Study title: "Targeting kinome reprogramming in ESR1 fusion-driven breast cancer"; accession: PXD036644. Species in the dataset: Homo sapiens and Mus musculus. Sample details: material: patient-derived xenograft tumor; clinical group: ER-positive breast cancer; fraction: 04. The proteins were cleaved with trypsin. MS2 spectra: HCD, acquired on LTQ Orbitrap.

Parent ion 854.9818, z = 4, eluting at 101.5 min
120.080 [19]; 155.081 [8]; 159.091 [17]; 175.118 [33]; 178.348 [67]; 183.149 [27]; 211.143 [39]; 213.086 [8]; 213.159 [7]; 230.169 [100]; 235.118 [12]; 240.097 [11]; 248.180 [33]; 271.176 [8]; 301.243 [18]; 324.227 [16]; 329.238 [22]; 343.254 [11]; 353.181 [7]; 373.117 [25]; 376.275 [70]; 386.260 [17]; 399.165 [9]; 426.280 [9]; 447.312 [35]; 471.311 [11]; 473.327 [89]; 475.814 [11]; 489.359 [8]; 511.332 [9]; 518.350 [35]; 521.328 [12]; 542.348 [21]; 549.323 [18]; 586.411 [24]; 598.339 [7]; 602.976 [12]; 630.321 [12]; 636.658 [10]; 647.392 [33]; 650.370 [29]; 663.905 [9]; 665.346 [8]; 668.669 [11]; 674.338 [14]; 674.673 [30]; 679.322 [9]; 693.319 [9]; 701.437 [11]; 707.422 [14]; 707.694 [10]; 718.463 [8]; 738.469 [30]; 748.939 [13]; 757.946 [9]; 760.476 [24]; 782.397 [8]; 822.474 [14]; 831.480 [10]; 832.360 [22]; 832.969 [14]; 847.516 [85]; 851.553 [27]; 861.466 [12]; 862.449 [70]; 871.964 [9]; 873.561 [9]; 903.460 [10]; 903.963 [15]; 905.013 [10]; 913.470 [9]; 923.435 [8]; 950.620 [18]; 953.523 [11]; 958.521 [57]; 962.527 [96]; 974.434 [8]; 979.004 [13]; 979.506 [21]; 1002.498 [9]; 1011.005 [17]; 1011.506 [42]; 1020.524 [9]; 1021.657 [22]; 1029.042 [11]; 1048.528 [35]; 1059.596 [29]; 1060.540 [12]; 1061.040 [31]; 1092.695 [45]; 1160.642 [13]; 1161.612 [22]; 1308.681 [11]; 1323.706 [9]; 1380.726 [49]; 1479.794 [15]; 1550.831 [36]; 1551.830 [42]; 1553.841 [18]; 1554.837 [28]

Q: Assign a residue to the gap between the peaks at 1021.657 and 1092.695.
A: The residue matching the gap of 71.038 is alanine (A), residue mass 71.037.

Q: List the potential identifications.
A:
  [TMT6plex]-LQAPVLVAAPHSTFFDPIVLLPC[Carbamidomethyl]DLPK[TMT6plex] - very likely

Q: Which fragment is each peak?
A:
mz,ion
230.169,tag ion
962.527,b16^2
473.327,y2
376.275,y1
958.521,y6
1092.695,b9
738.469,b5
851.553,b6
373.117,PC[Carbamidomethyl]D internal
586.411,y3
1021.657,b8
542.348,b3
120.080,imm F
950.620,b7
324.227,LLP internal
822.474,b14-H2O^2
707.422,b12^2
748.939,b13-H2O^2
861.466,y5
953.523,b16-H2O^2
471.311,b2
701.437,y4
343.254,b1
905.013,b15^2
831.480,b14^2
757.946,b13^2
663.905,b11^2
Likely also present: [TMT6plex]-VGYTPDWIFLLR, 2+, precursor 854.98. Ions: y1 175.118, b2 386.260, b3 549.323, b4 650.370, y6 847.516, b6 862.449, b7 1048.528, y8 1059.596, y9 1160.642, b8 1161.612, b9 1308.681, y10 1323.706, y11 1380.726